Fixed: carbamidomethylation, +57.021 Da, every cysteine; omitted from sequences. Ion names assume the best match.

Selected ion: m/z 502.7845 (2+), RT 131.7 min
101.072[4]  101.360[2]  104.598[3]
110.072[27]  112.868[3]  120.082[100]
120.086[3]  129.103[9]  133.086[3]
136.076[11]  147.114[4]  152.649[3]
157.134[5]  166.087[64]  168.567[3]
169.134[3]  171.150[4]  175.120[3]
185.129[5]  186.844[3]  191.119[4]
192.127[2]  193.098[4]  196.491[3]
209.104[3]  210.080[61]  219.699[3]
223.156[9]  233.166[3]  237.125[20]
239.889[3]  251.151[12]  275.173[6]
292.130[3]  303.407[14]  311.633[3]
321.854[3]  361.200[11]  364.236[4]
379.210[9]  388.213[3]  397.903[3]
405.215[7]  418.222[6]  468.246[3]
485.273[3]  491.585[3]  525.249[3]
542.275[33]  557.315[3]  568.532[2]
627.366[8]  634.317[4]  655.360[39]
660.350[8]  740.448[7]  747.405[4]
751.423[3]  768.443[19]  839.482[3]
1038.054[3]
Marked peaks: 101.072 is imm. Q; 110.072 is imm. H; 120.082 is imm. F; 136.076 is imm. Y; 157.134 is internal LA-CO; 166.087 is y1; 185.129 is internal LA; 223.156 is a2; 237.125 is y2; 251.151 is b2; 292.130 is internal QY; 361.200 is b3-H2O; 379.210 is b3; 405.215 is internal LQY; 525.249 is b4-NH3; 542.275 is b4; 627.366 is a5; 655.360 is b5; 740.448 is a6; 751.423 is b6-NH3; 768.443 is b6; 839.482 is b7
Top hit: HLQYLLAF, confident
Modifications: none
Formula: C50H73N11O11
Monoisotopic mass: 1003.5491 Da
Mass error: +5.3 ppm
Share of listed intensity explained: 66%
Backbone bonds with an ion: 6 of 7
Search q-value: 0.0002
Measured neutral mass: 1003.554 Da
Residues the ladder does not order: H1-L2

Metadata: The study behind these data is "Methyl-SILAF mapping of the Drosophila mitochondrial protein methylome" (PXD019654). Source species: Drosophila melanogaster. The enzyme used for digestion was trypsin. Fragmented by HCD.